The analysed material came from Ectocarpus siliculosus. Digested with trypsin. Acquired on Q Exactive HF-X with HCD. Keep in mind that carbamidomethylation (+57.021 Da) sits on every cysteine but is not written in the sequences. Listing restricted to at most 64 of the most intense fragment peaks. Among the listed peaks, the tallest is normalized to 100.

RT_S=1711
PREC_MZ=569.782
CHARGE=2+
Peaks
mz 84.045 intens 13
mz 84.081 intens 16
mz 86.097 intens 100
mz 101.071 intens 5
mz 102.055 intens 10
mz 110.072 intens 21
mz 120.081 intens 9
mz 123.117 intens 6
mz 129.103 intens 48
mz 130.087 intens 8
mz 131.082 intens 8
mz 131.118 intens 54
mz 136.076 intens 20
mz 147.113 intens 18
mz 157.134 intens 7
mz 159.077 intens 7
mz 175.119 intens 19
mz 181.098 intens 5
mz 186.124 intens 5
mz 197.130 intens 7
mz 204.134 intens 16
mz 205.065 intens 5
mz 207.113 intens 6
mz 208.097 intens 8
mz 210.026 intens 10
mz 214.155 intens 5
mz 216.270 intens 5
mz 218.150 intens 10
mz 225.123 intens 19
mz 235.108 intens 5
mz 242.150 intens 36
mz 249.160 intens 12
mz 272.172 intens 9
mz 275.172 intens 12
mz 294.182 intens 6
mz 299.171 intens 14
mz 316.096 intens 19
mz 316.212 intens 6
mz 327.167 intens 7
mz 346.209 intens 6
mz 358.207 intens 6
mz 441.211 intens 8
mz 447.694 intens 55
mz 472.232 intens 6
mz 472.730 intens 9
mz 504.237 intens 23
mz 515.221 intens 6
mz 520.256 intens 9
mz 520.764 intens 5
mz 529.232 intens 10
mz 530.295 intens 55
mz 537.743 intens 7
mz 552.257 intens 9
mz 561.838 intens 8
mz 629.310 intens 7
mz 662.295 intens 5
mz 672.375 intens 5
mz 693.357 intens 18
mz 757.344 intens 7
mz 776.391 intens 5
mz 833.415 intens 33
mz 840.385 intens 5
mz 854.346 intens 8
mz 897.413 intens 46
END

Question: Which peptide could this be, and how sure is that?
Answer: LQGM[Oxidation]YPSAAGK, 99%

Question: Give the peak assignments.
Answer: 84.045 immonium Q-NH3, 84.081 immonium K-NH3, 86.097 immonium L/I, 101.071 immonium Q, 129.103 y1-H2O, 130.087 y1-NH3, 131.082 int. SA-CO, 136.076 immonium Y, 147.113 y1, 159.077 int. SA, 186.124 y2-H2O, 204.134 y2, 205.065 int. GM[Oxidation], 214.155 a2, 225.123 b2-NH3, 242.150 b2, 275.172 y3, 299.171 b3, 327.167 int. PSAA, 346.209 y4, 504.237 y10-H2O^2, 530.295 y6, 693.357 y7, 776.391 y8-CH4SO, 833.415 y9-CH4SO, 840.385 y8, 897.413 y9

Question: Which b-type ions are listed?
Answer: b2 and b3.

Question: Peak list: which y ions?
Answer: y1, y2, y3, y4, y6, y7, y8 and y9.